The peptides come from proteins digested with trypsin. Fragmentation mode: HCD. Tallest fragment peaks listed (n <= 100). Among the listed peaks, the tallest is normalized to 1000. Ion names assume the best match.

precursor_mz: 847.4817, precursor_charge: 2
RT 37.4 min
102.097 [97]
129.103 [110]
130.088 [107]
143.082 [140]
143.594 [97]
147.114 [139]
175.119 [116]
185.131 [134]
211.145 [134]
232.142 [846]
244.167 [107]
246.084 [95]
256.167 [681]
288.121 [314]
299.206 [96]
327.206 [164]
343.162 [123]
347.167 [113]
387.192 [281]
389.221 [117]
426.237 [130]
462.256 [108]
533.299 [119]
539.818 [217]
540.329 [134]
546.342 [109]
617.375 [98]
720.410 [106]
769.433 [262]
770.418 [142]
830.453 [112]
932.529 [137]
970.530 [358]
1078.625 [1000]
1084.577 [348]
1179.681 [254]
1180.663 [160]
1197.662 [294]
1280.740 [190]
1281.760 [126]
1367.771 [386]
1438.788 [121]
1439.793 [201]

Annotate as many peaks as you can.
147.11 [y1], 462.26 [y4], 533.30 [y5], 769.43 [y7], 1078.63 [y10], 539.82 [y10++], 1179.68 [y11], 1280.74 [y12], 1367.77 [y13], 1438.79 [y14], 143.08 [b2], 256.17 [b3], 327.21 [b4], 129.10 [y1-H2O], 130.09 [y1-NH3], 426.24 [y8-NH3++], 185.13 [internal AL], 211.15 [internal PL], 387.19 [internal STTP], 546.34 [internal PLVHV], 1439.79 [y14 13C]

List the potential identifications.
AALASTTPLVHVASVEK
Posterior probability: 99%